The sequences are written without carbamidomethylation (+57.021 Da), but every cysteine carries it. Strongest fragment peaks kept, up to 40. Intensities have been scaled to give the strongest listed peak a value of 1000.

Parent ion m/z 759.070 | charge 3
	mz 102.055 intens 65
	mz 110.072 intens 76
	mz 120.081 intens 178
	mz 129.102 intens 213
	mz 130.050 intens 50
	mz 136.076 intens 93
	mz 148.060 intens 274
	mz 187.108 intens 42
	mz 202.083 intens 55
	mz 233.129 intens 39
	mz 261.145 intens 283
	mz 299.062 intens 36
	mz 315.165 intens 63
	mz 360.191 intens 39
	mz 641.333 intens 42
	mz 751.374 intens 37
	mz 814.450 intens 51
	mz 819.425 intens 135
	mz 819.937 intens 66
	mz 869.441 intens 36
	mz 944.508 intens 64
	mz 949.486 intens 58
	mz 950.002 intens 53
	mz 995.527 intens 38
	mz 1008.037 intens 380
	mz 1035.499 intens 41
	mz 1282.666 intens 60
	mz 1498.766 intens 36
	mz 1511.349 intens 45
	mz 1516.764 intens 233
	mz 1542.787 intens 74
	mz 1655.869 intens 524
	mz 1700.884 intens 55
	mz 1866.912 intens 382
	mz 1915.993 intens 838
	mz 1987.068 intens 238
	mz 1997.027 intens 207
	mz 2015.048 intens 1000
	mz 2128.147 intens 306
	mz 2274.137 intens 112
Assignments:
148.060  y1 +E
261.145  y2 +L
202.083  b2 +NS
315.165  b3 +I
1542.787  b13
1655.869  b14 +I
1915.993  b16 +PY
2015.048  b17 +V
1008.037  b17 2+
2128.147  b18 +L
130.050  y1-H2O
819.425  b14-H2O 2+
819.937  b14-NH3 2+
949.486  b16-H2O 2+
950.002  b16-NH3 2+
1997.027  b17-H2O
1987.068  a17
360.191  internal PYV
102.055  imm E
110.072  imm H
136.076  imm Y
Putative peptide: NSIIGDHKRWPHTIPYVLE (prob. 90%)
Molecular formula: C105H159N29O28
Share of listed intensity explained: 74%
Cleavages seen: 7 of 18
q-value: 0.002
From protein: Meprin A subunit beta (Mep1b, Q61847)
Location: 63-81
Protein's organism: Mus musculus

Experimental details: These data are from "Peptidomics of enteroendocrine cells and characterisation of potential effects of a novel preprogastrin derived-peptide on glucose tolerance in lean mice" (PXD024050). The sample was sourced from Mus musculus. A protease was not used on the sample before the peptides were measured. Spectra from Q Exactive.